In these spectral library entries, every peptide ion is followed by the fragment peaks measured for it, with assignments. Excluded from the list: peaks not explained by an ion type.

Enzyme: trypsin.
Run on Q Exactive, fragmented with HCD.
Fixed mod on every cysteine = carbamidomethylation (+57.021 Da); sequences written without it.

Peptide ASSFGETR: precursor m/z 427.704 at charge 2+
60.045 / 34% imm(S)
74.061 / 40% imm(T)
84.045 / 17% imm(E-H2O)
102.056 / 20% imm(E)
120.081 / 33% imm(F)
131.081 / 48% a_2
141.066 / 6% b_2-H2O
159.076 / 35% b_2
175.119 / 42% y_1
228.097 / 32% b_3-H2O
276.167 / 33% y_2
305.153 / 6% y_5++
339.664 / 24% y_6-H2O++
405.207 / 19% y_3
462.230 / 100% y_4
609.298 / 46% y_5
696.329 / 54% y_6
783.371 / 13% y_7
Confidence: confident, 99%

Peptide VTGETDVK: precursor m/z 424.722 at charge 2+
72.082 / 100% imm(V)
74.061 / 37% imm(T)
84.045 / 6% imm(E-H2O)
84.081 / 14% imm(K-NH3)
102.055 / 3% imm(E)
129.102 / 25% y_1-H2O
130.086 / 6% y_1-NH3
147.113 / 18% y_1
173.128 / 40% a_2
201.123 / 22% b_2
240.133 / 2% b_3-H2O
246.182 / 13% y_2
258.144 / 3% b_3
403.148 / 3% int(GETD)
648.319 / 28% y_6
749.366 / 20% y_7
Confidence: confident, 99%

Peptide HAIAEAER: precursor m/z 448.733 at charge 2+
84.045 / 8% imm(E-H2O)
86.097 / 100% imm(L/I)
110.072 / 99% imm(H)
112.087 / 8% imm(R-NH3)
158.093 / 8% y_1-NH3
175.119 / 46% y_1
181.108 / 32% a_2
209.103 / 77% b_2
304.178 / 9% b_3-H2O
375.198 / 9% y_3
439.727 / 13% parent-H2O++
575.278 / 24% y_5
688.361 / 50% y_6
759.399 / 30% y_7
Confidence: confident, 99%

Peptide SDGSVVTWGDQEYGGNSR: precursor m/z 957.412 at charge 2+
175.119 / 9% y_1
201.123 / 4% int(VT)
203.066 / 4% b_2
226.118 / 8% int(GSV-H2O)
244.129 / 6% int(GSV)
260.088 / 9% b_3
262.151 / 4% y_2
329.109 / 20% b_4-H2O
343.197 / 4% int(GSVV)
347.119 / 14% b_4
359.155 / 4% int(DGSV)
418.192 / 10% a_5
428.177 / 35% b_5-H2O
433.215 / 5% y_4
446.187 / 19% b_5
490.237 / 18% y_5
517.264 / 7% a_6
527.244 / 14% b_6-H2O
545.256 / 10% b_6
628.293 / 10% b_7-H2O
634.767 / 4% y_11++
646.305 / 11% b_7
653.299 / 19% y_6
782.338 / 11% y_7
814.371 / 10% b_8-H2O
832.386 / 4% b_8
893.381 / 4% y_8-NH3
910.399 / 20% y_8
1025.423 / 11% y_9
1065.432 / 4% y_10-NH3
1082.449 / 88% y_10
1251.503 / 4% y_11-NH3
1268.528 / 59% y_11
1369.577 / 100% y_12
1468.645 / 48% y_13
1567.705 / 4% y_14
Confidence: fairly confident, 90%